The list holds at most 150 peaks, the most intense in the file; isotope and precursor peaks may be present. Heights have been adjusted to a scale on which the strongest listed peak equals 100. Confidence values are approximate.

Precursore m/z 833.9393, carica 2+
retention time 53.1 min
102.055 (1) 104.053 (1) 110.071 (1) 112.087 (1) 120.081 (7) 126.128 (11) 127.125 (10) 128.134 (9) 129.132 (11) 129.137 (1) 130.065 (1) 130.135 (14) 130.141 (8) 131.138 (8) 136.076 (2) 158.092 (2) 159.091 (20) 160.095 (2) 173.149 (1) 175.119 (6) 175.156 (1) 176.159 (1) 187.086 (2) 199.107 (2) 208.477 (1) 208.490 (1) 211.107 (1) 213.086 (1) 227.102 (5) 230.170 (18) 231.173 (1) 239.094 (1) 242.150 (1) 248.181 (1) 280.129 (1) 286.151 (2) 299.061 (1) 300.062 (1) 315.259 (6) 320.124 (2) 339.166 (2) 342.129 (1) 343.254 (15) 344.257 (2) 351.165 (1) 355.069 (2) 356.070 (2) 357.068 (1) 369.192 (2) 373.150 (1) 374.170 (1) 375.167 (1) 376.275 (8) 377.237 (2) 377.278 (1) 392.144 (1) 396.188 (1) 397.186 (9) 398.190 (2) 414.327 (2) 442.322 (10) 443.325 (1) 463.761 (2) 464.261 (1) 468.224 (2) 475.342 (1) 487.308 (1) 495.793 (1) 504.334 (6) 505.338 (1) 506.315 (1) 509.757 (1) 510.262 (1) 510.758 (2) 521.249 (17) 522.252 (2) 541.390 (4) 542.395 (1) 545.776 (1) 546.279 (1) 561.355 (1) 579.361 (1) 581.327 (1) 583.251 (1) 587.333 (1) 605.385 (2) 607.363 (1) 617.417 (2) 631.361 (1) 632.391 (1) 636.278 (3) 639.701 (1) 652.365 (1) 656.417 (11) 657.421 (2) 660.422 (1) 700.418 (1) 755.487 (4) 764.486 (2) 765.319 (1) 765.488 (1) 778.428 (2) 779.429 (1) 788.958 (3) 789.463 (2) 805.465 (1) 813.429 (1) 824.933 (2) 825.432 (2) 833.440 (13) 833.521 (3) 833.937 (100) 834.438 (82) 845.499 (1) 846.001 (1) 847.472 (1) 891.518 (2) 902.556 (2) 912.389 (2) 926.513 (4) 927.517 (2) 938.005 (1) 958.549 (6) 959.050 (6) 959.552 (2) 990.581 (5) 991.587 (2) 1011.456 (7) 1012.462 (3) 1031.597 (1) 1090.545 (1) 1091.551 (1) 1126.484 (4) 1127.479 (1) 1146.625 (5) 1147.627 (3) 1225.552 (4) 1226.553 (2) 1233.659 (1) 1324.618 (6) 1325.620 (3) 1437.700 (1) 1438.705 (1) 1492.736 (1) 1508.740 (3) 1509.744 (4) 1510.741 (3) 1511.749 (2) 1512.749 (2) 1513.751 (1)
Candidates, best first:
#1 (tmt)-LVVDVFEDSMGAR - almost certain
PTMs: a TMT 6/10/11-plex tag on the N-terminus; Calculated mass: 1665.8599 Da; Precursor mass error: +2.5 ppm; Bonds covered: 10 of 12; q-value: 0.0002; Order taken from the database: M10-A12
Peak annotations: 102.06 (immonium E), 104.05 (immonium M), 112.09 (immonium R-NH3), 120.08 (immonium F), 126.13 (tag reporter), 127.13 (tag reporter), 128.13 (tag reporter), 129.13 (tag reporter), 129.14 (tag reporter), 130.14 (tag reporter), 130.14 (tag reporter), 131.14 (tag reporter), 158.09 (y1-NH3), 175.12 (y1), 230.17 (intact tag), 231.17 (intact tag isotope), 286.15 (y3-NH3), 315.26 (a1), 343.25 (b1), 344.26 (b1 isotope), 392.14 (int(FED)), 414.33 (a2), 442.32 (b2), 443.33 (b2 isotope), 521.25 (y5), 522.25 (y5 isotope), 541.39 (b3), 542.40 (b3 isotope), 636.28 (y6), 656.42 (b4), 657.42 (b4 isotope), 755.49 (b5), 765.32 (y7), 824.93 (prec-H2O++), 825.43 (prec-H2O++ isotope), 833.94 (prec++), 834.44 (prec++ isotope), 902.56 (b6), 912.39 (y8), 1011.46 (y9), 1012.46 (y9 isotope), 1031.60 (b7), 1126.48 (y10), 1127.48 (y10 isotope), 1146.63 (b8), 1147.63 (b8 isotope), 1225.55 (y11), 1226.55 (y11 isotope), 1233.66 (b9), 1324.62 (y12), 1325.62 (y12 isotope)

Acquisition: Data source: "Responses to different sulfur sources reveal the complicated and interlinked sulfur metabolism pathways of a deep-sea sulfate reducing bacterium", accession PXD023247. Sample from Oceanidesulfovibrio marinus. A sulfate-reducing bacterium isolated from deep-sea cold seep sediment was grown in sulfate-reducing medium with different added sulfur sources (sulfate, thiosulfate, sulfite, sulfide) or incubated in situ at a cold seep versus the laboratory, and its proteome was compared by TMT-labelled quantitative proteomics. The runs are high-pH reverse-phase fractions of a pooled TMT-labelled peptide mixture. Experimental condition: run type: fraction series; strain: CS1; material: cells. Enzyme used for proteolysis: trypsin. Fragment spectra were generated by HCD and measured on Q Exactive Plus.